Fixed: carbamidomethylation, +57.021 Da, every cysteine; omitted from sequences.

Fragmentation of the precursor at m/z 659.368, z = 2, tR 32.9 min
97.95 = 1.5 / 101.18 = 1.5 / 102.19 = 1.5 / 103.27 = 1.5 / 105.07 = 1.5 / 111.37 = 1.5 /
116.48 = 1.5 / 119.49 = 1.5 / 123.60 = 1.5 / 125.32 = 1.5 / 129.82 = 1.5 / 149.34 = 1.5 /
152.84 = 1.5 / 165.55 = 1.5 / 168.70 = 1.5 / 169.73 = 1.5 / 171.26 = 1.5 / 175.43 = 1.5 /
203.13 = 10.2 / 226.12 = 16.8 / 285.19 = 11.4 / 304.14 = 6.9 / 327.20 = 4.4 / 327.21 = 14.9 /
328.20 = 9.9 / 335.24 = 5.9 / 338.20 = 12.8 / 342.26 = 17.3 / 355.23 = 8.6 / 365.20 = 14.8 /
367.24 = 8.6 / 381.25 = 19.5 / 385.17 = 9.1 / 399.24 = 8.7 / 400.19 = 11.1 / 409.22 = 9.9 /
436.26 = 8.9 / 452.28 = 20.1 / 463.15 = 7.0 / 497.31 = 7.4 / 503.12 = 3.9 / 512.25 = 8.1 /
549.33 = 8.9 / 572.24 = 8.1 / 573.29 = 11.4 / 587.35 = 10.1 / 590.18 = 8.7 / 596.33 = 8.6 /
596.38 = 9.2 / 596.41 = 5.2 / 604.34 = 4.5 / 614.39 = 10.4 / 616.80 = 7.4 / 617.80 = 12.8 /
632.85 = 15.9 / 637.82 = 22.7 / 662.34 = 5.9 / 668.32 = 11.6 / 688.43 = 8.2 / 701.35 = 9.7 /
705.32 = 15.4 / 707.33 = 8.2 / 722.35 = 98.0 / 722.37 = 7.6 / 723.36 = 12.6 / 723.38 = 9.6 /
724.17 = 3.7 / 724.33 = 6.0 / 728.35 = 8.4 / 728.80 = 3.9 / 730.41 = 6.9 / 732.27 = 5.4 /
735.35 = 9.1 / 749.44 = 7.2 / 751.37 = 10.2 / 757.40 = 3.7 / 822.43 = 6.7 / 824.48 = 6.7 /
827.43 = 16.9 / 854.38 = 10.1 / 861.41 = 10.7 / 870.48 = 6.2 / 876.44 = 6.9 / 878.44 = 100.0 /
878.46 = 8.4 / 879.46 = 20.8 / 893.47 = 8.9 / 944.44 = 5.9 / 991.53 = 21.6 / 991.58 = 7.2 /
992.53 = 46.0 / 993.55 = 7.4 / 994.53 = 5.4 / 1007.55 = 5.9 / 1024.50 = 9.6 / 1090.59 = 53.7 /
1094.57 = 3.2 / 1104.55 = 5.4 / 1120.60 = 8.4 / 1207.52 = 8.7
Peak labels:
- y(3), 409.22
- y(6), 722.35
- y(8), 878.44
- y(9), 991.53
- y(10), 1090.59
- b(3), 327.21
- b(5), 497.31
- b(6), 596.38
- y(6)-NH3, 705.32
- y(8)-NH3, 861.41
- internal-LGVP, 367.24
- internal-PSEA, 385.17
Suggested sequence: VQVLGVPSEAYR
Assignment confidence: confident
Formula: C59H96N16O18
Calculated mass: 1316.7089 Da
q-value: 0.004
Source protein: Sodium/iodide cotransporter (SLC5A5, Q92911)
Species: Homo sapiens
Termini: one end was not made by the enzyme

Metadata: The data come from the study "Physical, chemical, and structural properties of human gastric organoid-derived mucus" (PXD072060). Species listed for the study: Homo sapiens and Sus scrofa domesticus. Digestion enzyme: trypsin. Measurements were performed with Bruker Daltonics timsTOF series as the instrument.